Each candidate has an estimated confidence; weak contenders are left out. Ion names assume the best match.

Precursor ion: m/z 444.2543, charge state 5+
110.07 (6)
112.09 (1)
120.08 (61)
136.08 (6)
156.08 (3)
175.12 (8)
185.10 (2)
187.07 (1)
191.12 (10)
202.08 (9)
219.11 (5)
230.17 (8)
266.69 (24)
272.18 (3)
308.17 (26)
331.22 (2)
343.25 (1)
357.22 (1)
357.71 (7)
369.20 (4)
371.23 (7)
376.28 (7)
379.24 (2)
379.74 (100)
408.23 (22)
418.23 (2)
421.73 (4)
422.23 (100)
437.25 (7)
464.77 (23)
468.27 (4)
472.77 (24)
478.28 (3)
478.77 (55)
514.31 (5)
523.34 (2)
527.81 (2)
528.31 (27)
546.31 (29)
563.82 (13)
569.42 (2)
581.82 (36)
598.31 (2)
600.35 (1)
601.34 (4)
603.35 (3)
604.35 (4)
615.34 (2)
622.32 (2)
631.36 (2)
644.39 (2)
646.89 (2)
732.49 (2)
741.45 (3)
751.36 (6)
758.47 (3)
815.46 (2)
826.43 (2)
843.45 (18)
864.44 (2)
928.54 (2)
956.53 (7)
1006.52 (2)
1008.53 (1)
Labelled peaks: {"112.09": "R-NH3 immonium", "120.08": "F immonium", "175.12": "y(1)", "187.07": "internal AD", "191.12": "internal AF-CO", "219.11": "internal AF", "230.17": "intact tag", "266.69": "y(2)(2+)", "308.17": "b(3)(2+)", "331.22": "y(3)(2+)", "357.71": "b(4)(2+)", "371.23": "y(4)-NH3(2+)", "379.74": "y(4)(2+)", "422.23": "b(5)(2+)", "437.25": "y(5)(2+)", "472.77": "y(6)(2+)", "478.77": "b(6)(2+)", "528.31": "b(7)(2+)", "546.31": "y(7)(2+)", "563.82": "b(8)(2+)", "581.82": "y(8)(2+)", "598.31": "b(3)-NH3", "615.34": "b(3)", "631.36": "y(9)(2+)", "644.39": "y(3)-NH3", "741.45": "y(4)-NH3", "758.47": "y(4)", "815.46": "a(5)", "826.43": "b(5)-NH3", "843.45": "b(5)", "928.54": "a(6)", "956.53": "b(6)"}
Sequence: (tmt)-RNDVEIVAFADPEK(tmt)R
P(correct): 99%
PTMs: a TMT 6/10/11-plex tag on the N-terminus and a TMT 6/10/11-plex tag on K14
Calculated mass: 2216.2319 Da
Precursor mass error: +1.4 ppm
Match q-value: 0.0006
Protein: Gfo/Idh/MocA family oxidoreductase (EU348_10150, A0A411DME3)
Location: 62-76
Neutral mass: 2216.235 Da
Residues the ladder does not order: R1-D3

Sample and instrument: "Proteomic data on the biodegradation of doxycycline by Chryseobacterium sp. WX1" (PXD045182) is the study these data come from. The analysed material came from Chryseobacterium sp. P567. Sample details: strain: WX1; material: cells; time: 24 h; medium: doxycycline degradation medium. Digestion protease: trypsin. MS/MS on Orbitrap Exploris 480, fragmentation by HCD.